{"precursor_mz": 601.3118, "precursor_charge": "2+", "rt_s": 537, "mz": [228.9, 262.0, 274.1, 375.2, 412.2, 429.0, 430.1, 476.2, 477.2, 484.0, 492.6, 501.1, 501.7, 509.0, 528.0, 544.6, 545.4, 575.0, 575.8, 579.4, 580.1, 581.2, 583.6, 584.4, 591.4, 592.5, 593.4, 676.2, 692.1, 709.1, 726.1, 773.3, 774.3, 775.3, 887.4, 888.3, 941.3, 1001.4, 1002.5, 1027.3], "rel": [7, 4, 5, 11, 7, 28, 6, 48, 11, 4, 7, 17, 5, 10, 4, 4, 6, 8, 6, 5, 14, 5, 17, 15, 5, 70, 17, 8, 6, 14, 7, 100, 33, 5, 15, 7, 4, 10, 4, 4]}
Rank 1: LSNNPAETTVR
Confidence in the match: almost certain
Other candidates: none in contention
Chemical formula: C49H84N16O19
Explained intensity: 76%
Residues the ladder does not order: A6-E7
Peak assignments:
274.1: y2
375.2: y3
412.2: b4-NH3
429.0: b4
430.1: b4 13C
476.2: y4
477.2: y4 13C
501.1: y9^2+
544.6: y10^2+
580.1: b6-NH3
581.2: b6-NH3 13C
592.5: p-H2O^2+
676.2: y6
709.1: b7-NH3
726.1: b7
773.3: y7
774.3: y7 13C
887.4: y8
888.3: y8 13C
1001.4: y9
1002.5: y9 13C
1027.3: b10

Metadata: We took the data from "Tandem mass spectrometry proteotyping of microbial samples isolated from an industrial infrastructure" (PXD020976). Enzyme: trypsin. The instrument used was LTQ Orbitrap. Fragments were measured at unit resolution, so match them within 0.5 m/z.